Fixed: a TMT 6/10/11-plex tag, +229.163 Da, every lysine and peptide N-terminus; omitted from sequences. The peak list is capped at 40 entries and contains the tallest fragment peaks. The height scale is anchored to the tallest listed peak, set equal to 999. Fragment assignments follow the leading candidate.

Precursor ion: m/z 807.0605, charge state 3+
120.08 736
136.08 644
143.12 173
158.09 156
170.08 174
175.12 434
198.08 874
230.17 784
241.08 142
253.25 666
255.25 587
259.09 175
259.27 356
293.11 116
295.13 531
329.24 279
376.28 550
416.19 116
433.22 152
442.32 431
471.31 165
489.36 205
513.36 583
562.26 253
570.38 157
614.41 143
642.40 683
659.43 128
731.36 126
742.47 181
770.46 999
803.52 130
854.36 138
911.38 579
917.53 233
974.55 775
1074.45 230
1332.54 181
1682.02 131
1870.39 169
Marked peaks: y1 at 175.12, y4 at 433.22, y5 at 562.26, y7 at 854.36, y8 at 911.38, y9 at 1074.45, y11 at 1332.54, b1 at 329.24, b2 at 442.32, b3 at 513.36, b4 at 642.40, b5 at 770.46, b6 at 917.53, b7 at 974.55, y1-NH3 at 158.09, y4-NH3 at 416.19, a4 at 614.41, a5 at 742.47, int. EE-H2O at 241.08, int. EE at 259.09, int. EY at 293.11, imm(F) at 120.08, imm(Y) at 136.08, intact tag at 230.17
Possible sequences:
1) VLAEQFGIEEYGYEENGSR | 0.99
Modifications: only the fixed ones; Theoretical neutral mass: 2418.1542 Da; Precursor mass error: +2.2 ppm; Share of listed intensity explained: 64%; Backbone bonds with an ion: 14 of 18; From protein: Mitochondrial peripheral inner membrane protein (KIW84_051391, A0A9D4WPD0); Measured neutral mass: 2418.160 Da; Order not fixed by the main ion series: Y13-E14, N16-S18

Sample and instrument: The sample derives from Lathyrus oleraceus subsp. oleraceus. The sample: material: seed protein isolate. The peptides come from proteins digested with trypsin. The spectra were recorded on Q Exactive.